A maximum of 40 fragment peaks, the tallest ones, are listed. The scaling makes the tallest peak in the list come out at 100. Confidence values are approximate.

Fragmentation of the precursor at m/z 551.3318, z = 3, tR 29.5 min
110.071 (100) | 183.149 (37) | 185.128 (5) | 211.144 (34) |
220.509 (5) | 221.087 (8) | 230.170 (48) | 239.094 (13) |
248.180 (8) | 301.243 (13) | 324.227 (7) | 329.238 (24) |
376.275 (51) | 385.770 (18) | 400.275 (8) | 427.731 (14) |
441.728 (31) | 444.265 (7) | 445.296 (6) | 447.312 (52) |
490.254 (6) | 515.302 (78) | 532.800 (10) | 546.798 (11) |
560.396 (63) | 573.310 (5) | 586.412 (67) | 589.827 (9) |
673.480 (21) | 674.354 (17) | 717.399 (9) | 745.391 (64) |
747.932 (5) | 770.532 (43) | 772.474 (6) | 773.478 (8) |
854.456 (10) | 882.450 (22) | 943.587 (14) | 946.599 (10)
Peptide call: [+229.1629]-VDETAHPLLAK[+229.1629]
Estimated confidence: 0.99
Close rivals: none
Modifications: a TMT 6/10/11-plex tag on the N-terminus and a TMT 6/10/11-plex tag on K11; Theoretical neutral mass: 1650.9711 Da; Precursor error: +1.5 ppm; Share of listed intensity explained: 72%; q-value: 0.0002; Order not fixed by the main ion series: none
Peak labels: imm. H = 110.07, int(PL-CO) = 183.15, int(LA) = 185.13, int(PL) = 211.14, whole tag = 230.17, a1 = 301.24, int(PLL) = 324.23, b1 = 329.24, y1 = 376.28, y5++ = 385.77, b6++ = 441.73, b2 = 444.27, y2 = 447.31, b7++ = 490.25, b8++ = 546.80, y3 = 560.40, b3 = 573.31, y4 = 673.48, b4 = 674.35, a5 = 717.40, b5 = 745.39, y5 = 770.53, a6 = 854.46, b6 = 882.45

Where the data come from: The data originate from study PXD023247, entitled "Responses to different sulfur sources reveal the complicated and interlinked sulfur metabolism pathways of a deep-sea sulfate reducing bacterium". This sample is of Oceanidesulfovibrio marinus origin. Conditions of this sample: run type: fraction series; strain: CS1; material: cells. Proteolysis was carried out with trypsin. Run on Q Exactive Plus, fragmented with HCD.